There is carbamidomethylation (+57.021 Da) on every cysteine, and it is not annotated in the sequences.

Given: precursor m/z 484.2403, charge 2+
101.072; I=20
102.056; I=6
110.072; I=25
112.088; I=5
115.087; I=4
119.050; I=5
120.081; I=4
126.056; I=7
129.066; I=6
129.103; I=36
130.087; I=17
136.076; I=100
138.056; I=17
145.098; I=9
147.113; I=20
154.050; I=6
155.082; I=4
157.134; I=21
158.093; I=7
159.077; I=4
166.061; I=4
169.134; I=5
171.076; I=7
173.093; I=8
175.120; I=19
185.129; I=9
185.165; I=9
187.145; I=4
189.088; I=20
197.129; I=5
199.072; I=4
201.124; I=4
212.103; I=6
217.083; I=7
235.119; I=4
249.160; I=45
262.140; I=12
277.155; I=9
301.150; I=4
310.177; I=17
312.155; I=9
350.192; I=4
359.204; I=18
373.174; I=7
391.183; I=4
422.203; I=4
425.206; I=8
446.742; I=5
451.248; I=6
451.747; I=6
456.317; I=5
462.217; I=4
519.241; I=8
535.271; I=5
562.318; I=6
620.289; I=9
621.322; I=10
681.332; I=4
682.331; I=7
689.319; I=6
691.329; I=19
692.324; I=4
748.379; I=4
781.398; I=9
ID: YLATGAEDK
ID confidence: 0.99
Mass error: +0.2 ppm; Matched intensity: 43%; Bonds covered: 7 of 8; Protein: Transcriptional repressor rco-1 (rco-1, P78706); Location: 358-366; Taxon: Neurospora crassa; Measured neutral mass: 966.466 Da; Residues the ladder does not order: Y1-L2
Ions assigned:
m/z 102.056: Imm-E
m/z 129.103: y1-H2O+
m/z 130.087: y1-NH3+
m/z 136.076: Imm-Y
m/z 147.113: y1+
m/z 249.160: a2+
m/z 262.140: y2+
m/z 277.155: b2+
m/z 301.150: internal-ATGA
m/z 373.174: y3-H2O+
m/z 391.183: y3+
m/z 462.217: y4+
m/z 519.241: y5+
m/z 620.289: y6+
m/z 691.329: y7+

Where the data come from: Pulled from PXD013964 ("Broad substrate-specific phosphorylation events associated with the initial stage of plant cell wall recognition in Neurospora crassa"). In terms of species, the sample is from Neurospora crassa. Recorded for this sample: strain: FGSC 2489; genotype: wild type; medium: Vogel's salts, pre-grown on 2% sucrose; treatment: cellobiose; dose: 0.5%; time: 2 minute. Enzymatic digestion was performed using trypsin. Spectra from Q Exactive.